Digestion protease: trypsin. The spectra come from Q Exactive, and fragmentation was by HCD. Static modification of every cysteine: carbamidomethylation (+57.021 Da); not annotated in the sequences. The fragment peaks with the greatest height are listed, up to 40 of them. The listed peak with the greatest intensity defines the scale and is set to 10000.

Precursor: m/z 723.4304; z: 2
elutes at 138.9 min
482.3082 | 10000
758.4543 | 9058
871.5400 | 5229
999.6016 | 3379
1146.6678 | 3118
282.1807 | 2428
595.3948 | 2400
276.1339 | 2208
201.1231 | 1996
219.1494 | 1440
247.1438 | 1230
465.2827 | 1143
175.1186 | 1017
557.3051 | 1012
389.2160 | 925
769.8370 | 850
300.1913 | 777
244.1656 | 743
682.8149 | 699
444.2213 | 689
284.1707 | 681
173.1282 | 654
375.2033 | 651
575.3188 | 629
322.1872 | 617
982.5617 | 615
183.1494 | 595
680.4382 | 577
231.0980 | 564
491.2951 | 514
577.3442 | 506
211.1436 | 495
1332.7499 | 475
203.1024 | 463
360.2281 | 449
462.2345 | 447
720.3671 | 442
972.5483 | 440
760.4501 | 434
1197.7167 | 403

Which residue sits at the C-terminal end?
R, that is, arginine.

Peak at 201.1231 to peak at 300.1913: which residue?
The gap comes to 99.0682. The residue that fits is valine (V), residue mass 99.0684.

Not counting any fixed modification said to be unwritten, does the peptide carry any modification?
No, there is none to report.

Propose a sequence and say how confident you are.
LSVFQIYLPPLR
Confidence: confident, 99%

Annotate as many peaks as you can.
y4 at 482.31, y6 at 758.45, y7 at 871.54, y8 at 999.60, y9 at 1146.67, b3-H2O at 282.18, y5 at 595.39, internal FQ at 276.13, b2 at 201.12, internal VF-CO at 219.15, internal VF at 247.14, y4-NH3 at 465.28, y1 at 175.12, b5-H2O at 557.31, internal FQI at 389.22, b3 at 300.19, a2 at 173.13, internal VFQ at 375.20, b5 at 575.32, y8-NH3 at 982.56, internal LP-CO at 183.15, internal LP at 211.14, internal SVFQ at 462.23